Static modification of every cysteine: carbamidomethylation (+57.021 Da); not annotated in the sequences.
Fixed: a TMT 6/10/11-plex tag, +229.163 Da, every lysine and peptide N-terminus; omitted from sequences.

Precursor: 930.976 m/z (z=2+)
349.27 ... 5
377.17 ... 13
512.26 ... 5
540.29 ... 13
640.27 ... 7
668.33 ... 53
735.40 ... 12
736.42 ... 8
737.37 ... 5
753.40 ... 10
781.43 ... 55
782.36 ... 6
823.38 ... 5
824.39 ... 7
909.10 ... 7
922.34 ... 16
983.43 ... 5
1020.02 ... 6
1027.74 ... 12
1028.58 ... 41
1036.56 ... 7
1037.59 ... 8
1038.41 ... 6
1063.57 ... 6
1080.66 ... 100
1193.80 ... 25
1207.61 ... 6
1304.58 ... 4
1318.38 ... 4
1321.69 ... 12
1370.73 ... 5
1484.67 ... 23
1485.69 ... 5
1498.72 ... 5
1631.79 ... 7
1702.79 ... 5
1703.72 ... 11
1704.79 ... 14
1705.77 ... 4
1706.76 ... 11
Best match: FYQLPSNQYQSTR
Confidence: high
Not ruled out: n/a
Mods: only the fixed ones; Chemical formula: C81[13C]4H126N21[15N]O25; Calculated mass: 1859.9369 Da; Matched intensity: 59%; Backbone bonds with an ion: 8 of 12; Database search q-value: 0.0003; Species: Homo sapiens; Order taken from the database: S6-Q8, S11-R13
Fragment ions:
- y9, 1080.66
- b4, 781.43
- b3, 668.33
- y12, 1484.67
- b1, 377.17
- b2, 540.29
- y11, 1321.69
- a4, 753.40
- a3, 640.27
- b8, 1207.61
- y9-17, 1063.57
- y8, 983.43
- b9, 1370.73
- b10, 1498.72
- a2, 512.26
- y12+i, 1485.69
- a1, 349.27
- y11-17, 1304.58

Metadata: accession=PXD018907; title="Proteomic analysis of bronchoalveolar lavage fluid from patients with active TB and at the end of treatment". Sample source (organism): Homo sapiens. Experimental condition: material: bronchoalveolar lavage fluid supernatant; mixed groups: active TB pretreatment and end of treatment in one TMT set; extract: albumin and IgG depleted, C18 StageTip fractionated peptides; fraction: fraction 7. The digest was prepared with trypsin. Acquisition: CID on Orbitrap Fusion Lumos. Fragment masses are of low resolution, good to about 0.5 m/z.